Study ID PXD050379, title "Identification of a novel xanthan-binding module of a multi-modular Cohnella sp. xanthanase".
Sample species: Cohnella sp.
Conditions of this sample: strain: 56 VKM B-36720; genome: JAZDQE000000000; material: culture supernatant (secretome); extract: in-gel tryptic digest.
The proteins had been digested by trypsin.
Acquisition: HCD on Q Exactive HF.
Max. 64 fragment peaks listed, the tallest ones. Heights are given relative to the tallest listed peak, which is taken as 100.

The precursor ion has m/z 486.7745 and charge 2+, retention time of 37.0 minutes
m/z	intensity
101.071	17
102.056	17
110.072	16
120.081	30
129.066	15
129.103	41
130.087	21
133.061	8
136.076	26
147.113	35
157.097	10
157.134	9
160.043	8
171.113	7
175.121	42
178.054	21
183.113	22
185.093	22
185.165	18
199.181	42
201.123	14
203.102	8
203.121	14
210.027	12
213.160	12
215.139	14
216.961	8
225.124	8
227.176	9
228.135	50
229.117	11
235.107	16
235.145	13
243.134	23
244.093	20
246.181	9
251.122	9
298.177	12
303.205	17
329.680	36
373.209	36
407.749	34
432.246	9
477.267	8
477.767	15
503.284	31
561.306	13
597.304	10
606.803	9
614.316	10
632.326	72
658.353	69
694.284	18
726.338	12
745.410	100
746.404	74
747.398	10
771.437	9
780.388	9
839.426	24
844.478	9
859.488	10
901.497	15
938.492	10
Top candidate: AGVLEAEGVK [high, 99%]
Error: +5.8 ppm | Cleavages seen: 9 of 9 | Protein: Carbamoyl phosphate synthase large chain (carB, A0ABT6TIZ2) | Precursor neutral mass: 971.534 Da
Peak identities: 147.11 [y1+] | 246.18 [y2+] | 303.21 [y3+] | 432.25 [y4+] | 503.28 [y5+] | 632.33 [y6+] | 745.41 [y7+] | 373.21 [y7++] | 844.48 [y8+] | 901.50 [y9+] | 129.07 [b2+] | 228.14 [b3+] | 129.10 [y1-H2O+] | 130.09 [y1-NH3+] | 614.32 [y6-H2O+] | 101.07 [a2+] | 477.77 [prec-H2O++] | 102.06 [immonium E]
Apparently also in the isolation window: LDQYVLESHPEK/3 at m/z 486.58, with 229.12 [b2+] | 597.30 [y5+] | 726.34 [y6+] | 839.43 [y7+] | 938.49 [y8+]